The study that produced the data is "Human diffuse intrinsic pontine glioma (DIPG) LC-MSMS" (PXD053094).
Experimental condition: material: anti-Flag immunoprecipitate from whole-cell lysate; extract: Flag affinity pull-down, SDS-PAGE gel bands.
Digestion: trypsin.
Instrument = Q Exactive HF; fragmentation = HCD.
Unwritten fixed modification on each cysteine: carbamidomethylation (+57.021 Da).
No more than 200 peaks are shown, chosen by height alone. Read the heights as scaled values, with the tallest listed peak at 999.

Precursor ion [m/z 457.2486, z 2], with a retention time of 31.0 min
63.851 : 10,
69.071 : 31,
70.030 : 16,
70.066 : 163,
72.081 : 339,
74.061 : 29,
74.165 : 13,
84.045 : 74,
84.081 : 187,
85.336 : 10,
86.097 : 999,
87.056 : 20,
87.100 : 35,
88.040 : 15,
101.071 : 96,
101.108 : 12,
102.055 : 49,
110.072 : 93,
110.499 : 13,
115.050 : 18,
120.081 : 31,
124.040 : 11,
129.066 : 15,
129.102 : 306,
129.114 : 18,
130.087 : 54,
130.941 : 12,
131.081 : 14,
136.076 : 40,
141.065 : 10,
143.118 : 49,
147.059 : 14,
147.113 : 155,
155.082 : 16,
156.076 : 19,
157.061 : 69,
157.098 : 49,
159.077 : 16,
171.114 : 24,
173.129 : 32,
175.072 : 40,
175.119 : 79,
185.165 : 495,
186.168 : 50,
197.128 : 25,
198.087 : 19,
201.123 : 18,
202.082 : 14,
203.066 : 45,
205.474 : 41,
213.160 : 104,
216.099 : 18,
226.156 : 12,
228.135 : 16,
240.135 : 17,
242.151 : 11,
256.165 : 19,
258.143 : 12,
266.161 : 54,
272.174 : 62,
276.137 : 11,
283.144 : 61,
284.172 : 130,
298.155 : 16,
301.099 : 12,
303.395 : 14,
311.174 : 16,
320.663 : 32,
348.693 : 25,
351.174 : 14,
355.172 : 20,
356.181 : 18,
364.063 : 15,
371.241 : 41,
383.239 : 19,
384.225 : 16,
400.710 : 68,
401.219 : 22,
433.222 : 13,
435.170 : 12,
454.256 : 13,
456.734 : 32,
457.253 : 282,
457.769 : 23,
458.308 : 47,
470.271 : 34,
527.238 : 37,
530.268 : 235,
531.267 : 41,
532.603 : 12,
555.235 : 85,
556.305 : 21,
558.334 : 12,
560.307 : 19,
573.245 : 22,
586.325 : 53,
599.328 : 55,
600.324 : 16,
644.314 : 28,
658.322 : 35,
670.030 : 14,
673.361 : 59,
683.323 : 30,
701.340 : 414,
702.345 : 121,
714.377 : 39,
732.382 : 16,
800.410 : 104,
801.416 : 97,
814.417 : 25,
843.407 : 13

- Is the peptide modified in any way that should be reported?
  No, none.

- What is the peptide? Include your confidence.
  VGVQPGNSR [firm, 98%]

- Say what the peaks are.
  70.07 immonium P, 72.08 immonium V, 84.05 immonium Q-17, 87.06 immonium N, 101.07 immonium Q, 129.10 a2, 129.11 immonium R, 157.10 b2, 175.12 y1, 256.17 b3, 320.66 y6-18(2+), 384.23 b4, 433.22 y4, 530.27 y5, 531.27 y5 isotope, 658.32 y6, 814.42 y8